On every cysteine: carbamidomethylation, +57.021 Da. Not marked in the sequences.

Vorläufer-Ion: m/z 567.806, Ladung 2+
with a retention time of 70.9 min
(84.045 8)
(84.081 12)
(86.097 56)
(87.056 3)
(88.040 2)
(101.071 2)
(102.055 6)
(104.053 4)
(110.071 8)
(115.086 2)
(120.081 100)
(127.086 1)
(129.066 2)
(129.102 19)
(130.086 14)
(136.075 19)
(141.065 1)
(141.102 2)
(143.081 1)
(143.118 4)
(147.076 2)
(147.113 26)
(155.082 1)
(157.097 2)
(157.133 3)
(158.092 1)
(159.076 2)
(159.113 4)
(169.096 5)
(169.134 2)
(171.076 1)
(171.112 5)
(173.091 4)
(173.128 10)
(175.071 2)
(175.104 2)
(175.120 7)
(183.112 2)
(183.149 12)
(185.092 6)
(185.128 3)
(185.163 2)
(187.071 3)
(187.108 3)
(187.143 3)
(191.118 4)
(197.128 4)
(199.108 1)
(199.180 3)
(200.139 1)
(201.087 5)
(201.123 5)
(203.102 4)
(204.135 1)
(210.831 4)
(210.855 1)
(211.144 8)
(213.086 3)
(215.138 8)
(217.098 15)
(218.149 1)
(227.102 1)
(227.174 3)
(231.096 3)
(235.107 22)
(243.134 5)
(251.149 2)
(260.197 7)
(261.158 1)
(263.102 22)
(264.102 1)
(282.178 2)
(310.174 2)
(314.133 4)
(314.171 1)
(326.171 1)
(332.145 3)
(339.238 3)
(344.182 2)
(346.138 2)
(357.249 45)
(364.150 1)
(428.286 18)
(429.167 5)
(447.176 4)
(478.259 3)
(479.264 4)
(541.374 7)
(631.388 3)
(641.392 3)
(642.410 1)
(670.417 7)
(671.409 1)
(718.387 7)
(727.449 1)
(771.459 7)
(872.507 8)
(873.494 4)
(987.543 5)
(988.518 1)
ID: FDTTEIAPLK
Estimated probability: 99%
Theoretical neutral mass: 1133.5968 Da
Explained intensity: 72%
Backbone bonds with an ion: 9 of 9
Fragment annotation:
147.11	y1 +K
260.20	y2 +L
357.25	y3 +P
428.29	y4 +A
541.37	y5 +I
670.42	y6 +E
771.46	y7 +T
872.51	y8 +T
987.54	y9 +D
263.10	b2 +FD
364.15	b3 +T
129.10	y1-H2O
130.09	y1-NH3
339.24	y3-H2O
346.14	b3-H2O
235.11	a2
141.10	int AP-CO
157.13	int IA-CO
169.10	int AP
175.10	int TT-CO
183.15	int PL-CO
185.09	int TT-H2O
185.13	int IA
203.10	int TT
211.14	int PL
213.09	int TE-H2O
215.14	int EI-CO
231.10	int TE
243.13	int EI
282.18	int IAP
314.13	int TTE-H2O
314.17	int EIA
326.17	int TEI-H2O
332.15	int TTE
344.18	int TEI
447.18	int DTTE
84.05	immonium E-H2O
84.08	immonium K-NH3
86.10	immonium L/I
88.04	immonium D
102.06	immonium E
120.08	immonium F
264.10	b2 iso1
671.41	y6 iso1

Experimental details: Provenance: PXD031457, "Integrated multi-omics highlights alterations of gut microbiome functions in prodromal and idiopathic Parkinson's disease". The sample: organism: human gut metagenome; material: feces. The proteins had been digested by trypsin. Instrument: Q Exactive HF.